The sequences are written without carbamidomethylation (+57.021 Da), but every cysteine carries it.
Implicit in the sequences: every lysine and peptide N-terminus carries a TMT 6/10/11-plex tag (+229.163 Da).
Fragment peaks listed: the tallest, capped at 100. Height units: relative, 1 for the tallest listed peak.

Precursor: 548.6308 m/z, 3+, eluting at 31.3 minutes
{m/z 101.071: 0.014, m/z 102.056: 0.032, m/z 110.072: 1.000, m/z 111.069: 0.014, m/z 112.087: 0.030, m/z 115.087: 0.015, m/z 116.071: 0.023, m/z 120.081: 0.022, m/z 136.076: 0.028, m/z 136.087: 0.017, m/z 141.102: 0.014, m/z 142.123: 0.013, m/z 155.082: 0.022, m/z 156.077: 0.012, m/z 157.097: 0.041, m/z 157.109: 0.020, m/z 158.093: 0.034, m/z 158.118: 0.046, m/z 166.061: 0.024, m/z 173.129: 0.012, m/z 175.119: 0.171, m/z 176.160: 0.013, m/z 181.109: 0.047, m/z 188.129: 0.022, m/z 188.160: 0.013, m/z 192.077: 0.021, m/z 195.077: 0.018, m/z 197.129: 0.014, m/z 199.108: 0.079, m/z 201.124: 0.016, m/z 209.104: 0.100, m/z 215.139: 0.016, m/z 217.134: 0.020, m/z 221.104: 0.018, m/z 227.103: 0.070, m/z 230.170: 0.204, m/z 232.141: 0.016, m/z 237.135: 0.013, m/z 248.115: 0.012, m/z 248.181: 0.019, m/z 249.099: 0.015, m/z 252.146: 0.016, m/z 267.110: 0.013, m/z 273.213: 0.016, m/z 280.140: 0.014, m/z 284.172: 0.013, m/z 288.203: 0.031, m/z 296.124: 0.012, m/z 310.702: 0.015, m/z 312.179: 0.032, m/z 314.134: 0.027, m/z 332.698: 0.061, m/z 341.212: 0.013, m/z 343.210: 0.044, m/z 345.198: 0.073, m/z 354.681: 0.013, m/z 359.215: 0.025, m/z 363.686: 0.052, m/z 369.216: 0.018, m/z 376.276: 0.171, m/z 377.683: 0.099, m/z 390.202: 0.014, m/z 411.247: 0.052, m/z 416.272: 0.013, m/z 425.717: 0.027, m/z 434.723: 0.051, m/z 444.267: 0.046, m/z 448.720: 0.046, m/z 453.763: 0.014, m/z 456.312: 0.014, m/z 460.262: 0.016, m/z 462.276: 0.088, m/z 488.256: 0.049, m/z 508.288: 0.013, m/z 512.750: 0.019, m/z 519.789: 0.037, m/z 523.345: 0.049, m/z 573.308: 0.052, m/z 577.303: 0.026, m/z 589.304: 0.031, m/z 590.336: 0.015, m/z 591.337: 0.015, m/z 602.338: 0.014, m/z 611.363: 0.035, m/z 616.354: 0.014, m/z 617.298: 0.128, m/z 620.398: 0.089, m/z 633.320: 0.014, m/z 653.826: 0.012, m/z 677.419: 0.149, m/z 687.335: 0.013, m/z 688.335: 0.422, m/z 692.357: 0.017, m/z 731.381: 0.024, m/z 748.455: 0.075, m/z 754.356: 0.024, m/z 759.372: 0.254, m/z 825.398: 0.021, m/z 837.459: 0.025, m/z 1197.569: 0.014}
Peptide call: DVEDAHAGPFK
Reliability: firm
PTMs: only the fixed ones
Calculated mass: 1642.8721 Da
Explained intensity: 57%
Bonds covered: 10 of 10
Protein match: N-acetylglucosamine-1-phosphotransferase subunits alpha/beta (Gnptab, Q69ZN6)
Residues: 190-200
Stretches of unproven order: none
Annotation:
imm E 102.056
imm H 110.072
imm F 120.081
int. GP 155.082
int. AH-CO 181.109
int. AH 209.104
tag ion 230.170
int. AHA 280.140
y_3++ 310.702
b_1 345.198
y_1 376.276
a_2 416.272
b_2 444.267
b_6++ 448.720
b_8++ 512.750
y_2 523.345
b_3 573.308
y_3 620.398
y_4 677.419
b_4 688.335
a_5 731.381
y_5 748.455
b_5 759.372

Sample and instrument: Sample species: Mus musculus. Muscle cryosections lysed in SDS, filter-aided digestion with trypsin, TMT10plex labelling, IPG-IEF pH 3.7-4.9 peptide fractionation; nanoLC C18 with DMSO/formic acid gradient, Q Exactive data-dependent top-5 HCD. The sample: strain: C57BL/6 background; material: tibialis anterior muscle; health: mixed: healthy and Duchenne muscular dystrophy models; multiplexed genotypes: wild type, mdx, mdx52 (3 mice each); fraction: IEF fraction 47. Protease used: trypsin. Mass spectrometer Q Exactive, fragmentation HCD.